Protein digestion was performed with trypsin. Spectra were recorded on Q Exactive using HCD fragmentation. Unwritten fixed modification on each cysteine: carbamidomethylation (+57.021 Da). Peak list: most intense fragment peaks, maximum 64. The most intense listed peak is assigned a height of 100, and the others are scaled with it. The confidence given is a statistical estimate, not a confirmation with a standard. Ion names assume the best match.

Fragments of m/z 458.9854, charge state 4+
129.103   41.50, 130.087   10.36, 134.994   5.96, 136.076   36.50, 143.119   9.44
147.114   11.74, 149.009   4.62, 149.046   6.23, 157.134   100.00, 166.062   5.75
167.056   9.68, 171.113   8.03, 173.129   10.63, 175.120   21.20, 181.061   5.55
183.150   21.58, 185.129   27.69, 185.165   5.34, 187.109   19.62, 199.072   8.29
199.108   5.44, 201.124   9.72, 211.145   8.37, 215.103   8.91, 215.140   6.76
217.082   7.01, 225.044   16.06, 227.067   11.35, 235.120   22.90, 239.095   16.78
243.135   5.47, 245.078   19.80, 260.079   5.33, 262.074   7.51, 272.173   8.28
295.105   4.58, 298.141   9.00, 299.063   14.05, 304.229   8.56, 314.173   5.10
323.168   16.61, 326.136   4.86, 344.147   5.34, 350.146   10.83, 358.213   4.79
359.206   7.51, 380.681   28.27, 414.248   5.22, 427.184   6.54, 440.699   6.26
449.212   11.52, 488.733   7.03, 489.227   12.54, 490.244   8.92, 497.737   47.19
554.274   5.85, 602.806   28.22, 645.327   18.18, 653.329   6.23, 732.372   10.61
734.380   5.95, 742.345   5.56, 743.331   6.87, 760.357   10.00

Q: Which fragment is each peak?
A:
157.134  a2
171.113  int. TP-CO
173.129  int. VT-CO
175.120  y1
183.150  int. PL-CO
185.129  b2
187.109  int. DV-CO
199.108  int. TP
201.124  int. VT
211.145  int. PL
215.103  int. DV
215.140  int. IE-CO
217.082  int. ED-CO
227.067  int. ED-H2O
235.120  int. PH
243.135  int. IE
245.078  int. ED
272.173  y2
314.173  b3
323.168  y5^2
326.136  int. EDV-H2O
344.147  int. EDV
350.146  int. PHN[Deamidated]
380.681  y6^2
440.699  y7-NH3^2
449.212  y7^2
489.227  y8-NH3^2
497.737  y8^2
602.806  y10^2
645.327  y5
653.329  y11^2
743.331  y6-NH3
760.357  y6

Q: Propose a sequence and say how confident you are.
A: AIEDVTPLPHN[Deamidated]GCRPR (0.99)

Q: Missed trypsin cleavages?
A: No missed cleavages.

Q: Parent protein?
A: Small ribosomal subunit protein uS11 (rpsK, Q1Q170, Kuenenia stuttgartiensis), residues 105 to 120 (other genes whose proteins hold it: 1).

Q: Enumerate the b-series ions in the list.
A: b2 and b3.